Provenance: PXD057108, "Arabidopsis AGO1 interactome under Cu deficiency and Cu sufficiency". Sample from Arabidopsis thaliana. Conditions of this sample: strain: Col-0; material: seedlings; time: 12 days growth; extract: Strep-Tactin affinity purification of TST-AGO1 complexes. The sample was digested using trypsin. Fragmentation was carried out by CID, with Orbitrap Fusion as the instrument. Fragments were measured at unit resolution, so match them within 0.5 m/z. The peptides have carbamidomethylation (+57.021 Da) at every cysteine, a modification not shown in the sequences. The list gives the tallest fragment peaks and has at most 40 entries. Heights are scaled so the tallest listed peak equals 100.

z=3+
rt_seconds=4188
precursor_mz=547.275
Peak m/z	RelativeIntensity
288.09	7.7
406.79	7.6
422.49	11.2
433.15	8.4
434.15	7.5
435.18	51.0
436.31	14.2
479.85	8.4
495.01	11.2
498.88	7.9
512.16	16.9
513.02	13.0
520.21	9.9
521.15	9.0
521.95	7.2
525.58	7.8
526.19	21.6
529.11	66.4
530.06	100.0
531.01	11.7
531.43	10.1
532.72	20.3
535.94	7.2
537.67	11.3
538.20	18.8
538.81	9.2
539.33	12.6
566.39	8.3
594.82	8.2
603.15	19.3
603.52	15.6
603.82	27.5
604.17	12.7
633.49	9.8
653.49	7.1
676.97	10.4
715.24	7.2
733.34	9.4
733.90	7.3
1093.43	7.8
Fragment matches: 288.09 [y2], 406.79 [b8-H2O++], 435.18 [y3], 436.31 [y3 isotope], 520.21 [y8++], 531.43 [y4-NH3], 537.67 [b10-H2O++], 603.15 [b11++], 676.97 [b12++], 715.24 [b7], 733.34 [b13++]
Proposed peptide: NGQSQSLDDFLFLR
ID confidence: probable
Could also be: n/a
PTMs: none
Chemical formula: C72H110N20O24
Monoisotopic mass: 1638.8002 Da
Explained intensity: 25%
Backbone bonds with an ion: 5 of 13
Order taken from the database: N1-S6, D8-L11